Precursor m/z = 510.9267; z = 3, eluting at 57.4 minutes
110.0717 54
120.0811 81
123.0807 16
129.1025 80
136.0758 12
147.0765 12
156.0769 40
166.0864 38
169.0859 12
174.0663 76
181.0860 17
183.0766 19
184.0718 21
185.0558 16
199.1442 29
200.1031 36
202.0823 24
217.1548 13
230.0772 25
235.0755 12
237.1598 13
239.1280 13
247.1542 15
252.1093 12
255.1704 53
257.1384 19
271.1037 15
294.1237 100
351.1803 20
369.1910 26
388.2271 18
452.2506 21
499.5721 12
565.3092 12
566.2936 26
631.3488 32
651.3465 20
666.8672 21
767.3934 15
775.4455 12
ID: NDGLNHLDSLKGTF, probability 90%
Modified residues: none
Calculated monoisotopic mass: 1529.7474 Da
Error: +7.1 ppm
Explained intensity: 27%
Bonds covered: 5 of 13
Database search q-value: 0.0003
Order taken from the database: N1-D2, G3-L4, N5-L7, D8-L10, K11-T13
Annotated peaks:
110.0717	imm H
120.0811	imm F
166.0864	y1+
202.0823	a2+
230.0772	b2+
452.2506	y4+
566.2936	y10++
651.3465	y12++
767.3934	y7+

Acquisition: The sample was prepared from Mus musculus. Sample conditions: material: brain; strain: C57BL/KS; genotype: Lepr db/+; health: lean control; time: age 15 weeks. The experiment did not involve protease digestion of the sample. Fragmented by HCD.